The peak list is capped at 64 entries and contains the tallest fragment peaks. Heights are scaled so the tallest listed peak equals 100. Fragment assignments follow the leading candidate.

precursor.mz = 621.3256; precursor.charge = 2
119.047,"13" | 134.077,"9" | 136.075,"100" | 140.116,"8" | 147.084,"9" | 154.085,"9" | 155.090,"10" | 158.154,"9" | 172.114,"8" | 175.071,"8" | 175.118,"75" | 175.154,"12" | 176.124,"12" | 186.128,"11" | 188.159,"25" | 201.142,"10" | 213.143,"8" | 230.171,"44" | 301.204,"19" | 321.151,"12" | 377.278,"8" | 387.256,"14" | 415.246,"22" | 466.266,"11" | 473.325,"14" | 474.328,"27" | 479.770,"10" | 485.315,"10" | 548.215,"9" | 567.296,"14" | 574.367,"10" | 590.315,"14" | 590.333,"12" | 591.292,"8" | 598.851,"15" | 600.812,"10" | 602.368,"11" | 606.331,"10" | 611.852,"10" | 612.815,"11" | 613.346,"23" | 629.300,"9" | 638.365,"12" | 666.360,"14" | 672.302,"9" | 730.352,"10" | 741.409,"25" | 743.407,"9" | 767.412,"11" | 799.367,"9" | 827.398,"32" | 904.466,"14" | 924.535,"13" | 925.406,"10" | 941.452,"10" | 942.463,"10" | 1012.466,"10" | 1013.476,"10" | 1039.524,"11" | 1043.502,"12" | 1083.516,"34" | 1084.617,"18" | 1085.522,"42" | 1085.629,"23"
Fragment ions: 136.075 -> Imm-Y; 175.118 -> y1; 230.171 -> tag ion; 827.398 -> y6; 741.409 -> b5; 613.346 -> b4; 415.246 -> b2; 301.204 -> b1; 387.256 -> a2; 904.466 -> b6; 176.124 -> y1 M+1; 321.151 -> y2-NH3; 612.815 -> precursor-NH3²⁺; 941.452 -> y7; 942.463 -> y7 M+1; 730.352 -> y5; 629.300 -> y4
Peptide call: [+229.1629]-ANPTQYYR, confident
Modifications: a TMT 6/10/11-plex tag on the N-terminus
Calculated mass: 1240.6403 Da
Precursor mass error: -3.0 ppm
Bonds covered: 7 of 7
Protein match: ShKT domain-containing protein (HaLaN_00020, A0A699Y5N7)
Protein positions: 203-210
Precursor neutral mass: 1240.637 Da

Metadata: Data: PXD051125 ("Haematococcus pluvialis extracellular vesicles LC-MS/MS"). Sample conditions: organism: Haematococcus pluvialis; material: extracellular vesicles from culture medium; treatment: high light (350 µmol/m2/s) and sodium acetate (45 mM) stress; extract: exosome protein extraction kit, tryptic peptides; method: TMT labelling, HPLC fractionation, LC-MS/MS. Enzymatic digestion was performed using trypsin.